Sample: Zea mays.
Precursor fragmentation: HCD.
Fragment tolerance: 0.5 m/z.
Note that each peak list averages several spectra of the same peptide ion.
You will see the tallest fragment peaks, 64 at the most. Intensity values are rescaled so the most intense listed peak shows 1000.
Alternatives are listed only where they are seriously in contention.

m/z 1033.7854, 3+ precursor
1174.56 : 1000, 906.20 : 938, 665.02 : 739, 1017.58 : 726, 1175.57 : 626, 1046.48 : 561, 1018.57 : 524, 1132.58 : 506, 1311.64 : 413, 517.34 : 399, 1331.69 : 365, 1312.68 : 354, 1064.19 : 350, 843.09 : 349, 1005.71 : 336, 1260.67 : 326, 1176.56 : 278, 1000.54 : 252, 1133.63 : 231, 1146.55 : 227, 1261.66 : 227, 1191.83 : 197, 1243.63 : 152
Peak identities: 517.34 y_4 | 1000.54 y_8-17 | 1017.58 y_8 | 1018.57 y_8 iso1 | 1132.58 y_9 or b_9 | 1243.63 y_10-17 | 1260.67 y_10 | 1261.66 y_10 iso1 | 1331.69 y_11
Possible sequences:
* MEDERNTQQHQGGEQAQDQENEVKDR - 60%
* anything else - 40%